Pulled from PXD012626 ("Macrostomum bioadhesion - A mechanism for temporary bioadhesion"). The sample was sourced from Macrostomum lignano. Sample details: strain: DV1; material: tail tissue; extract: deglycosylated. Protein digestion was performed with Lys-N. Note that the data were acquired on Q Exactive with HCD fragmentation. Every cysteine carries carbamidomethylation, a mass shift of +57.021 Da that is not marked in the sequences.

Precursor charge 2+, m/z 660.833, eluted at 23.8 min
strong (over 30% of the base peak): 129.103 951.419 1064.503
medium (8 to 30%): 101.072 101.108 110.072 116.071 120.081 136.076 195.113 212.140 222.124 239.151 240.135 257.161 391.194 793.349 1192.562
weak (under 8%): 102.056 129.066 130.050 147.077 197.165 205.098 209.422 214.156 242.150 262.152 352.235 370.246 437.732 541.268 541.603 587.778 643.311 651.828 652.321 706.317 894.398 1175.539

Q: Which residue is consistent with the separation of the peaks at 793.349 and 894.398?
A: The gap amounts to 101.049; the matching residue is threonine (T) at residue mass 101.048.

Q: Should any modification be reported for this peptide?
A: None to report.

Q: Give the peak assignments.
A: y2 +RS 262.152 | y3 +E 391.194 | y5 +WE 706.317 | y6 +S 793.349 | y7 +T 894.398 | y8 +G 951.419 | y9 +L 1064.503 | y10 +Q 1192.562 | b2 +KQ 257.161 | b3 +L 370.246 | y10-NH3 1175.539 | y10-H2O^2+ 587.778 | b2-H2O 239.151 | b2-NH3 240.135 | b3-H2O 352.235 | a1 101.108 | precursor-H2O^2+ 651.828 | precursor-NH3^2+ 652.321 | internal-QL-CO 214.156 | internal-QL 242.150 | immonium Q 101.072 | immonium E 102.056

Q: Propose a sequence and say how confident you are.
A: KQLGTSWEERS 99%

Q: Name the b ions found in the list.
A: b2 and b3.

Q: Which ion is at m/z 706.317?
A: m/z 706.317 is labelled y5, which refers to the last 5 residues (WEERS), charge 1+.